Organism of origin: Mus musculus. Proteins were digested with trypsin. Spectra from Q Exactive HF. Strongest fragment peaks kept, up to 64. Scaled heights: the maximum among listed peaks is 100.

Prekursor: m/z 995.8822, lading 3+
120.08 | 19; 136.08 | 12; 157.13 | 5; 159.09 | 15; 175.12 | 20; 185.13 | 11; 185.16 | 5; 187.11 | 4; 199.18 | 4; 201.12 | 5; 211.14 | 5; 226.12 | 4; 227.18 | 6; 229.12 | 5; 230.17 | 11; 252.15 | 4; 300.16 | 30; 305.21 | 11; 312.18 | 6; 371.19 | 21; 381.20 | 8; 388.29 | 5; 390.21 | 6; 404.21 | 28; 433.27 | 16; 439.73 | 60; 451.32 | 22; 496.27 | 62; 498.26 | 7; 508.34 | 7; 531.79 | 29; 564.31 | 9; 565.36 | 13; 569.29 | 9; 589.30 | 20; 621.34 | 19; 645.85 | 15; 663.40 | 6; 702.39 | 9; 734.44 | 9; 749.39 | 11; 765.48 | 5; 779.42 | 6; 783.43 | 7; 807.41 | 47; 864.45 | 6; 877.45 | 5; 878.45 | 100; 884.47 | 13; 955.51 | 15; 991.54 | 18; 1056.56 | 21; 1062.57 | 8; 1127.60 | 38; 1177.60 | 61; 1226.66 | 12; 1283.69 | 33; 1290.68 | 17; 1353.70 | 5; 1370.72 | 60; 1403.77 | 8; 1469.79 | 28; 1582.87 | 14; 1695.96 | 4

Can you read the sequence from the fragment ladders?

The precursor ion (m/z 995.8822, charge 3+) has a neutral mass of 2984.625 Da.

The y series goes from the C-terminus, and its starting value is water plus a proton (19.018):
y1 175.12: +156.10 = R
y2 312.18: +137.06 = H
y3 498.26: +186.08 = W
y4 569.29: +71.03 = A
y6 783.43: +214.14 = perhaps L/I + T (order unknown)
y7 884.47: +101.04 = T
y8 955.51: +71.04 = A
y9 1056.56: +101.05 = T
y10 1127.60: +71.04 = A
y11 1226.66: +99.06 = V
y12 1283.69: +57.03 = G
y13 1370.72: +87.03 = S
y14 1469.79: +99.07 = V
y15 1582.87: +113.08 = L/I
y16 1695.96: +113.09 = L/I
End of the y ladder to MH+: 1289.67 = an unassigned stretch

Take a proton (1.007) as the start and read the b series from the N-terminus:
b1 433.27: +432.26 = Q with the terminal +304.21
b2 564.31: +131.04 = M
b3 621.34: +57.03 = G
b4 807.41: +186.07 = W
b5 878.45: +71.04 = A
b6 991.54: +113.09 = L/I
b7 1062.57: +71.03 = A
b8 1177.60: +115.03 = D
b9 1290.68: +113.08 = L/I
b10 1403.77: +113.09 = L/I

Reading, N- to C-terminus: [+304.2071]-QMGWALADLLLVSGVATAT[214.14]AWHR (unresolved stretches are given as masses). L is written for L/I.

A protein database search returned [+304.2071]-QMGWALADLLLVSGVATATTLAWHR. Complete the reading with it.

214.14: TL, 214.132 by calculation
Peptide mass: 2984.623 Da (calculated).

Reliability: confident
Explained peaks: internal AL-CO 157.13; immonium W 159.09; y1 175.12; internal AL 185.13; internal VS 187.11; internal LL-CO 199.18; internal DL-CO 201.12; internal LL 227.18; internal DL 229.12; internal LAD 300.16; whole tag 305.21; y2 312.18; internal ALAD 371.19; b1 433.27; y3 498.26; b2 564.31; y4 569.29; b3 621.34; a4 779.42; y6 783.43; b4 807.41; b5 878.45; y7 884.47; y8 955.51; b6 991.54; y9 1056.56; b7 1062.57; y10 1127.60; b8 1177.60; y11 1226.66; y12 1283.69; b9 1290.68; y13-NH3 1353.70; y13 1370.72; b10 1403.77; y14 1469.79; y15 1582.87; y16 1695.96
Apparently also in the isolation window: [+304.2071]-STGLAFSLYQAM[+15.9949]AK[+304.2071]DQAVENILLSPLVVASSLGLVSLGGK[+304.2071], charge 5, m/z 996.17; its peaks: y1 451.32; y2 508.34; y3 565.36; b4 663.40; b5 734.44; y5 765.48